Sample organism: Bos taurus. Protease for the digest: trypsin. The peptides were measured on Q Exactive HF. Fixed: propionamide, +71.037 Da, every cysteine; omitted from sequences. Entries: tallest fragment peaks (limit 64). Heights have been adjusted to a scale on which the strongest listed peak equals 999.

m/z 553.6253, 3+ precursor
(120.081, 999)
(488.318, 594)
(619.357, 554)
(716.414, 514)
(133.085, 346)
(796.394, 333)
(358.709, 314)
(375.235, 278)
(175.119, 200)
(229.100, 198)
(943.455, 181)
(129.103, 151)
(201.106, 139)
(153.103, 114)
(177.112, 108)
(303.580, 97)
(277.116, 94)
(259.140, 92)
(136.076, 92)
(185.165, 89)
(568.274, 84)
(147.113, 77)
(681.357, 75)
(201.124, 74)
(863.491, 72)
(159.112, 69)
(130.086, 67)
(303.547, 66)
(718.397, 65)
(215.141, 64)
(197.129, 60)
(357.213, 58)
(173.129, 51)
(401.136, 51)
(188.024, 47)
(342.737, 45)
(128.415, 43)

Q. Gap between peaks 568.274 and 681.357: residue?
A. Gap 113.083: leucine or isoleucine (L/I), residue mass 113.084.

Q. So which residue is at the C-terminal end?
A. Arginine, symbol R.

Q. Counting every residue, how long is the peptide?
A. It contains 13 residues.

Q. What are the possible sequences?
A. KYFEIDFPMIVTR (0.99)

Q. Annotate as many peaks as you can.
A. {"y1": 175.119, "y3": 375.235, "y4": 488.318, "y5": 619.357, "y6": 716.414, "y6^2+": 358.709, "y7": 863.491, "b4": 568.274, "b5": 681.357, "b6": 796.394, "b7": 943.455, "y2-17": 259.140, "int(VT-28)": 173.129, "int(PM-28)": 201.106, "int(VT)": 201.124, "int(PM)": 229.100, "int(FE)": 277.116, "Imm-F": 120.081, "Imm-Y": 136.076}

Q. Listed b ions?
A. b4, b5, b6 and b7.

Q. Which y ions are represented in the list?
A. y1, y3, y4, y5, y6 and y7.

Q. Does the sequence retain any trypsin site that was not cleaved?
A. Yes, 1: after K1.

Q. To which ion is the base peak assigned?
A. It is Imm-F at m/z 120.081: the immonium ion of phenylalanine.